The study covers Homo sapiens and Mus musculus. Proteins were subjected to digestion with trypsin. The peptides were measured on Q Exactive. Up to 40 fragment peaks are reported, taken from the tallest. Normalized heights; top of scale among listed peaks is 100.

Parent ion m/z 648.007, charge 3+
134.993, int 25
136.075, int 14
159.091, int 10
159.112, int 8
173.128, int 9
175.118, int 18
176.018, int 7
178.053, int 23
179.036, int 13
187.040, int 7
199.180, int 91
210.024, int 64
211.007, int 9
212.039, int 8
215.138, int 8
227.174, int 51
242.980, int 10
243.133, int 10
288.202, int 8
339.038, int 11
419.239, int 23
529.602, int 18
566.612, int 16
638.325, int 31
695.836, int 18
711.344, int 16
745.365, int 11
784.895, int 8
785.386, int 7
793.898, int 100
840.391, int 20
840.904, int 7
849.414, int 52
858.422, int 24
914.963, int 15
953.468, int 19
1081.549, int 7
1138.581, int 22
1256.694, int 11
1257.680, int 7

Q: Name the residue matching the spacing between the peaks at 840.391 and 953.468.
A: gap=113.077; residue=leucine or isoleucine (L/I); residue mass=113.084

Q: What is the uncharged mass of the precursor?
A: The expression (m/z − 1.00728) × 3 evaluates to 1940.999 Da.

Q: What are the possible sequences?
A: LLEPVDHGKIEYEPFR (0.99)

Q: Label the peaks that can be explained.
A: 136.075: imm. Y; 175.118: y1; 199.180: a2; 215.138: int(LE-CO); 227.174: b2; 243.133: int(LE); 419.239: y3; 529.602: y13+++; 638.325: y10++; 695.836: y11++; 711.344: y5; 745.365: y12++; 784.895: y13-H2O++; 785.386: y13-NH3++; 793.898: y13++; 840.391: y6; 849.414: y14-H2O++; 858.422: y14++; 914.963: y15++; 953.468: y7; 1138.581: y9